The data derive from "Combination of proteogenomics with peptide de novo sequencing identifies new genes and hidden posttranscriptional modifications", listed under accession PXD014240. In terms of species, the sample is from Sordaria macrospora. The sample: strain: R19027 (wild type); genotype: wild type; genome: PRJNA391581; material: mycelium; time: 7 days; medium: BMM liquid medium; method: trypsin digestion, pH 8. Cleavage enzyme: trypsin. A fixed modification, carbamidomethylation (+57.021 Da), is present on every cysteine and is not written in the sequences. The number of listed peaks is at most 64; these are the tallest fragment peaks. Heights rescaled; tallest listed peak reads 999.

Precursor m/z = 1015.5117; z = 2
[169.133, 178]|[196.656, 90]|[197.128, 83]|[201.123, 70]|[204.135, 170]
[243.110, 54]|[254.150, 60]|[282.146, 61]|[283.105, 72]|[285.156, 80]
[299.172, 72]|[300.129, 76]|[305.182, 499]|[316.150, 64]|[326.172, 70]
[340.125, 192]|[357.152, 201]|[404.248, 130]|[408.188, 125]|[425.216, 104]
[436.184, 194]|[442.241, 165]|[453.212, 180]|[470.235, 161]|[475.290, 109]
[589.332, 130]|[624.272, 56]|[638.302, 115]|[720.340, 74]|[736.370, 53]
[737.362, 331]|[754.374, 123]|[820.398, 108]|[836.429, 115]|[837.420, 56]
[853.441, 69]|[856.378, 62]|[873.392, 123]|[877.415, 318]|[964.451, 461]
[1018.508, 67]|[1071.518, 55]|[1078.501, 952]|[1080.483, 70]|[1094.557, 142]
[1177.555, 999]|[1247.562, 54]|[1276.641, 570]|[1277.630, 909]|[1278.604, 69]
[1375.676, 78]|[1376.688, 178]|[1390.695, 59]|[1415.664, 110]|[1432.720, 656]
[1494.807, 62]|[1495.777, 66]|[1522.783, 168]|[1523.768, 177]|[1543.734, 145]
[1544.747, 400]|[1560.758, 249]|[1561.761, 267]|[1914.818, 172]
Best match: GNQGIQGVVVNSGCANAVTGK 99%
Modifications: only the fixed ones | Calculated mass: 2029.0011 Da | Mass error: +3.8 ppm | Intensity explained: 65% | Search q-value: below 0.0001 | Precursor neutral mass: 2029.009 Da
Fragment matches: y12 at 1177.555 | y11 at 1078.501 | y15 at 1432.720 | y13 at 1276.641 | y3 at 305.182 | y10 at 964.451 | b8-NH3 at 737.362 | y9 at 877.415 | y16 M+1 at 1561.761 | y16 at 1560.758 | b4 at 357.152 | b4-NH3 at 340.125 | b5-NH3 at 453.212 | y2 at 204.135 | a5 at 442.241 | b5 at 470.235 | y16-NH3 at 1543.734 | y4 at 404.248 | y6 at 589.332 | b8 at 754.374 | b9-NH3 at 836.429 | y5 at 475.290 | y8 at 820.398 | internal QGV at 285.156 | y14 at 1375.676 | b3 at 300.129 | internal QGI at 299.172 | b3-NH3 at 283.105 | internal VT at 201.123 | b9 at 853.441 | y17 2+ at 837.420 | internal NQ at 243.110 | b8-H2O at 736.370